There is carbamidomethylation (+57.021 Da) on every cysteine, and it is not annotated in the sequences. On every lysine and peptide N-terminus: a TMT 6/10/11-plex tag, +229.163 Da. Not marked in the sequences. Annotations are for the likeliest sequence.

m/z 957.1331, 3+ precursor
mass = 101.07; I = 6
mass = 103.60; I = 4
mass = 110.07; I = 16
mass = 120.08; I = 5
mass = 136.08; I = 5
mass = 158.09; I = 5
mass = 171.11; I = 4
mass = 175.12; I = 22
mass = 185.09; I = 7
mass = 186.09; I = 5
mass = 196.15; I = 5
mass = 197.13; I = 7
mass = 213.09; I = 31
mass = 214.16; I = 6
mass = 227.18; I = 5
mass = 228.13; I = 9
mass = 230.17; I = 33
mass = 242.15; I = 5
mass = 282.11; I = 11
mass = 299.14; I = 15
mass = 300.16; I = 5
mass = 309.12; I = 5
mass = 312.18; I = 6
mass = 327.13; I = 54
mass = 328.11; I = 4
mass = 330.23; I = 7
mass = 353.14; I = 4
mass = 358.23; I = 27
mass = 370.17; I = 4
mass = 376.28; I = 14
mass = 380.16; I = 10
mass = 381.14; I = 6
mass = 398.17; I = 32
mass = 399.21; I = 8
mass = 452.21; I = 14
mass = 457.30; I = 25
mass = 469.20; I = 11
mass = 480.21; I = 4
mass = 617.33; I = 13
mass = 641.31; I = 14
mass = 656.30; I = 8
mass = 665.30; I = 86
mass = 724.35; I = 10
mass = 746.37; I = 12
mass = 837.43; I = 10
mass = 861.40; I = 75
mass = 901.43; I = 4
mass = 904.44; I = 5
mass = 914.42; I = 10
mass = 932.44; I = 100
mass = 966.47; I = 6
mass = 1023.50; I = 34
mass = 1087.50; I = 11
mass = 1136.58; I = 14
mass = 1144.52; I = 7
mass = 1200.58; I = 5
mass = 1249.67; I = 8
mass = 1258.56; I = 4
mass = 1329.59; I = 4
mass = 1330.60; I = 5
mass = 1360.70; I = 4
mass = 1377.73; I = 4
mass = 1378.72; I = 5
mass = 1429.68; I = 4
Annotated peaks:
175.12: y1
312.18: y2
399.21: y3
641.31: y5
901.43: y7
1087.50: y9
1200.58: y10
358.23: b1
457.30: b2
617.33: b3
746.37: b4
861.40: b5
932.44: b6
1144.52: b8
1258.56: b9
1329.59: b10
158.09: y1-NH3
724.35: y6-CH4SO
837.43: y7-CH4SO
966.47: y8-CH4SO
1023.50: y9-CH4SO
1136.58: y10-CH4SO
1249.67: y11-CH4SO
1377.73: y12-CH4SO
914.42: b6-H2O
330.23: a1
904.44: a6
171.11: int(AV)
185.09: int(PD-CO)
186.09: int(NA)
213.09: int(PD)
214.16: int(QL-CO)
227.18: int(LL)
228.13: int(VQ)
242.15: int(QL)
300.16: int(LGE)
327.13: int(PDN)
398.17: int(APDN)
101.07: immonium Q
110.07: immonium H
230.17: tag ion
1330.60: b10 isotope
1378.72: y12-CH4SO isotope
Peptide call: QVCEDAPDNAVQLLGELM[Oxidation]NQSHR
How sure: 99%
Molecular formula: C115[13C]4H194N35[15N]O42S2
Precursor error: +2.7 ppm
Protein: N-acetylgalactosamine kinase (Galk2, Q68FH4)
Protein positions: 347-369
Observed mass: 2868.377 Da
Residues whose order the peaks leave open: P7-D8, V11-L13, G15-E16, L17-M18, N19-Q20

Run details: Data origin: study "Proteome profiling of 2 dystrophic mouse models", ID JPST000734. The specimen is from Mus musculus. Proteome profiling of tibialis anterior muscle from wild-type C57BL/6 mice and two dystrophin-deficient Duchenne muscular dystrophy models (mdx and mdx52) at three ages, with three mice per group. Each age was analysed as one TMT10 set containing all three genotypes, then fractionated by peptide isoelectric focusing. Recorded for this sample: strain: C57BL/6 background; material: tibialis anterior muscle; health: mixed: healthy and Duchenne muscular dystrophy models; time: 16 weeks of age; multiplexed genotypes: wild type, mdx, mdx52 (3 mice each); fraction: IEF fraction 37. Proteins were cut into peptides with trypsin. MS/MS on Q Exactive, fragmentation by HCD.